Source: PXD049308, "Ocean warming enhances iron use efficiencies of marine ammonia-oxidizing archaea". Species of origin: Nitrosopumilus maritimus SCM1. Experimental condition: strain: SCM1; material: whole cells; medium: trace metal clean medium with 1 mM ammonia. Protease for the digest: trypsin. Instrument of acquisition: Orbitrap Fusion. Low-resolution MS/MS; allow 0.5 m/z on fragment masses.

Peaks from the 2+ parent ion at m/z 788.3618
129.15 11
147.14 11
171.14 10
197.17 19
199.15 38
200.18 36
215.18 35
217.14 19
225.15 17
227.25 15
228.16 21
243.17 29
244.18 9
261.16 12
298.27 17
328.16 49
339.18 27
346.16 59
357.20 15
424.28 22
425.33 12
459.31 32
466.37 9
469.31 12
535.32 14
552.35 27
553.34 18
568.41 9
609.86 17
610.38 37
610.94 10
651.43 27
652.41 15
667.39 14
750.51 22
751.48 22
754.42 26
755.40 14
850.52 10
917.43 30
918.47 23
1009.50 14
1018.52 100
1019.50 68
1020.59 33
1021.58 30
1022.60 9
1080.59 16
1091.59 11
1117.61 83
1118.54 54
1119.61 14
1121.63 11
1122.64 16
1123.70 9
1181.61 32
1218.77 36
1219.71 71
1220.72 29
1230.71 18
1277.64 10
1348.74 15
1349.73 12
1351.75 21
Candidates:
- DTEIVTYC(cam)QGAYR, confident, 99%
Modified residues: carbamidomethylation on C8; Error: +3.5 ppm; Share of listed intensity explained: 38%; Bonds covered: 7 of 12; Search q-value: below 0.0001; Organism: Nitrosopumilus maritimus
Fragment ions: 1018.52 y8, 1117.61 y9, 1019.50 y8 isotope, 346.16 b3, 1118.54 y9 isotope, 328.16 b3-18, 199.15 b2-18, 459.31 b4, 917.43 y7, 754.42 y6, 217.14 b2, 1230.71 y10, 755.40 y6 isotope, 466.37 y4